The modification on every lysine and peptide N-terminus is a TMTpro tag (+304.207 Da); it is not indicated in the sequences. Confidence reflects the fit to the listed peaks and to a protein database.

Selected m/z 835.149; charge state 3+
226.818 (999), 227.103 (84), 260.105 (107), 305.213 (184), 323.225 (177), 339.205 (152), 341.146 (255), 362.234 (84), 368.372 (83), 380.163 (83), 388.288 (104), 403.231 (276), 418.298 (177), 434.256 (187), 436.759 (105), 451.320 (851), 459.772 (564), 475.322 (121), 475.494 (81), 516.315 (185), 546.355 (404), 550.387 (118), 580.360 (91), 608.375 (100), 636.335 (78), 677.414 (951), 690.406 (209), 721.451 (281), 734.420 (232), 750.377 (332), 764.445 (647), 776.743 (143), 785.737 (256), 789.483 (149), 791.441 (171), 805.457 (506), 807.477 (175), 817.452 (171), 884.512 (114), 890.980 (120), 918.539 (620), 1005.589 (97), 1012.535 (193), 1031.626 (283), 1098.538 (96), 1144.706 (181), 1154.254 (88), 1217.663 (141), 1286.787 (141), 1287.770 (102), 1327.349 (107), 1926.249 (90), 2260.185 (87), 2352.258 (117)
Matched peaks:
227.10: internal-PE
260.11: internal-QM
305.21: tag ion
341.15: internal-PEN
418.30: b1
451.32: y1
546.36: b2
580.36: y2
636.34: y9-NH3^2
677.41: y3
764.45: y4
805.46: b4
918.54: b5
1031.63: b6
1144.71: b7
1217.66: y8
1286.79: b9
Candidate: LQMQLIIAAPENISPEK - 0.99
Matched intensity: 46%
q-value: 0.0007
Observed mass: 2502.425 Da

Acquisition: The proteins were cleaved with trypsin. Instrument: Orbitrap Fusion Lumos.